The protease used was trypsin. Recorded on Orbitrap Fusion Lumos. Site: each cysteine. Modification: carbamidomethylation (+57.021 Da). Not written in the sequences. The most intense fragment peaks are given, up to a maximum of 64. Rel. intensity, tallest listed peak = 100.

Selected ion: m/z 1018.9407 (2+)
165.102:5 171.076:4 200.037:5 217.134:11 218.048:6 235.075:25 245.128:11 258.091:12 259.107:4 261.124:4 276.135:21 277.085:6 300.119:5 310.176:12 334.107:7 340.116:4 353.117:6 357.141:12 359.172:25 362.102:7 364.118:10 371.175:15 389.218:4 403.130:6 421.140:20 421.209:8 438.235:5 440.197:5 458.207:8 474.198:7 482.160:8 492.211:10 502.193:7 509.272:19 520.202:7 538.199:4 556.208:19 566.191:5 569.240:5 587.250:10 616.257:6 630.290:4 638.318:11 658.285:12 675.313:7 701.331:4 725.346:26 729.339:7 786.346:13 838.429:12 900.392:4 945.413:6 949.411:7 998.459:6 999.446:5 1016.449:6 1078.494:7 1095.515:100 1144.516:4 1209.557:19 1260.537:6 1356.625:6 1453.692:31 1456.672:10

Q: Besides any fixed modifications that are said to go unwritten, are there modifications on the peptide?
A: Yes. Reportable: oxidation on M2.

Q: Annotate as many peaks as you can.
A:
310.176 → y2 +YK
438.235 → y3 +Q
509.272 → y4 +A
638.318 → y5 +E
725.346 → y6 +S
838.429 → y7 +L
998.459 → y8 +C
1095.515 → y9 +P
1209.557 → y10 +N
1356.625 → y11 +F
235.075 → b2 +SM(ox)
364.118 → b3 +E
421.140 → b4 +G
421.209 → y3-NH3
1078.494 → y9-NH3
171.076 → b2-CH4SO
300.119 → b3-CH4SO
357.141 → b4-CH4SO
403.130 → b4-H2O
520.202 → b5-CH4SO
566.191 → b5-H2O
217.134 → internal-PF-CO
245.128 → internal-PF
258.091 → internal-PC
261.124 → internal-YP
277.085 → internal-M(ox)E
334.107 → internal-M(ox)EG
359.172 → internal-PFN
371.175 → internal-PCL
458.207 → internal-PCLS
492.211 → internal-EAQY
587.250 → internal-PCLSE
616.257 → internal-PFNPC
658.285 → internal-PCLSEA
729.339 → internal-PFNPCL

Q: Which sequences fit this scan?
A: SM(ox)EGYPFNPCLSEAQYK
Confidence: 0.99

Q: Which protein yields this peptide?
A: arginine kinase (g.35283, A0A1B6EIN3, Cuerna arida), residues 196 to 212.

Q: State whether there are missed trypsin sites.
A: Zero missed sites.